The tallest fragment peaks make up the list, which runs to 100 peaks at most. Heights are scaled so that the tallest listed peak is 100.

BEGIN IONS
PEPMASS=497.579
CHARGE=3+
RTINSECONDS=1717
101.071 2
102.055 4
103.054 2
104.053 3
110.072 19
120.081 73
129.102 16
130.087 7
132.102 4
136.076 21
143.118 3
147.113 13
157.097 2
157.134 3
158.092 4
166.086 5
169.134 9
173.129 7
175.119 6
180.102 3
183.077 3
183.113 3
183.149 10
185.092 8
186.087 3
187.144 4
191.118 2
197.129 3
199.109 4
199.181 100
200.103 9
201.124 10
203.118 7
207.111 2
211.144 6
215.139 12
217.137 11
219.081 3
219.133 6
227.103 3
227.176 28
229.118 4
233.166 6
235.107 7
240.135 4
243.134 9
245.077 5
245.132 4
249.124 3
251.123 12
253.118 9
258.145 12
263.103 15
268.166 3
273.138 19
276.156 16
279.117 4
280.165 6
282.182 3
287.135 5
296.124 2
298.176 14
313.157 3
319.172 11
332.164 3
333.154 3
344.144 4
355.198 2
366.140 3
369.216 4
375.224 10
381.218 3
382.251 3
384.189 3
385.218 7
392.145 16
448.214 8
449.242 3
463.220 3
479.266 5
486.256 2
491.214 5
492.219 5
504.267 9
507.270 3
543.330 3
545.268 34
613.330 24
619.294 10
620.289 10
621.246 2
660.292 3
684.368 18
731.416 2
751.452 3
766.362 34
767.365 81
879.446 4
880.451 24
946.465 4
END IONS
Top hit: RIDIDAFDPESGR
Match confidence: 0.99
Next best: n/a
PTMs: none
Molecular formula: C63H99N19O23
Calculated mass: 1489.7161 Da
Share of listed intensity explained: 22%
Neutral mass: 1489.715 Da
Residues whose order the peaks leave open: R1-D3, I4-D5, S11-G12
Matched peaks: 175.119: y_1, 319.172: y_3, 448.214: y_4, 545.268: y_5, 273.138: y_5^2, 660.292: y_6, 385.218: b_3, 613.330: b_5, 684.368: b_6, 946.465: b_8, 158.092: y_1-17, 344.144: internal-DID, 102.055: imm(E), 120.081: imm(F)

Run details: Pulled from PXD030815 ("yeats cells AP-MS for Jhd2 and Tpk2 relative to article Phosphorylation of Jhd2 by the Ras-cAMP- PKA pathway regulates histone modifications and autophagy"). Source organism: Saccharomyces cerevisiae. Protease: trypsin. Tandem mass spectra were obtained on Q Exactive HF by means of HCD fragmentation.